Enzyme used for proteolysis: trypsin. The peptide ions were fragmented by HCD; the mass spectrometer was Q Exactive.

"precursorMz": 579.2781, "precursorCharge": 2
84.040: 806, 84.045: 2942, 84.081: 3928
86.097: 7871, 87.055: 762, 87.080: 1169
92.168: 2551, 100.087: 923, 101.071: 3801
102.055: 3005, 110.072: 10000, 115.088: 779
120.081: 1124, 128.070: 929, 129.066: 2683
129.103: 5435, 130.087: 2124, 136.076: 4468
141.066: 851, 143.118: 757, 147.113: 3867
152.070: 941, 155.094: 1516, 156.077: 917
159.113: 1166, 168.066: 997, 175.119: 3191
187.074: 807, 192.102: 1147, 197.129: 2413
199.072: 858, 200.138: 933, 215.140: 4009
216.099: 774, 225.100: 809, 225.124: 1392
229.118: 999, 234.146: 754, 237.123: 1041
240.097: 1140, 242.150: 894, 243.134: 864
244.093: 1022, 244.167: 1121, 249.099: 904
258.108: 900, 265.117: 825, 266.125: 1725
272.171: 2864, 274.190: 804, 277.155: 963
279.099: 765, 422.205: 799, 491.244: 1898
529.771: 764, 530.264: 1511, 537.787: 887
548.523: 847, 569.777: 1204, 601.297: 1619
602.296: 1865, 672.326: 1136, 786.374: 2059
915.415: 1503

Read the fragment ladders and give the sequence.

Neutral precursor mass: 1156.542 Da, from m/z 579.2781 at charge 2+.

y ladder as read from the C-terminus, with water plus a proton (19.018) as the base:
y1 175.119: +156.101 = R
y2 272.171: +97.052 = P
y4 530.264: +258.093 = a mass that would fit E + E
y5 601.297: +71.033 = A
y6 672.326: +71.029 = A
y7 786.374: +114.048 = N
y8 915.415: +129.041 = E
Step from the final y ion to the whole peptide (MH+): 242.13 = a gap that could be E + L/I, or K + N

Sequence with mass gaps: (242.13 Da)ENAA(258.093 Da)PR.

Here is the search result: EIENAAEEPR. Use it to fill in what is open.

The gap of 242.13 is EI, calculated 242.127.
The gap of 258.093 is EE, calculated 258.085.
Its calculated mass is 1156.536 Da, and the precursor gives 1156.542.

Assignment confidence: 99%
Annotated peaks: 86.097 (immonium L/I); 215.140 (a2); 175.119 (y1); 102.055 (a1); 84.045 (immonium E-18); 272.171 (y2); 786.374 (y7); 601.297 (y5); 530.264 (y4); 915.415 (y8); 225.124 (b2-18); 672.326 (y6); 243.134 (b2); 87.055 (immonium N)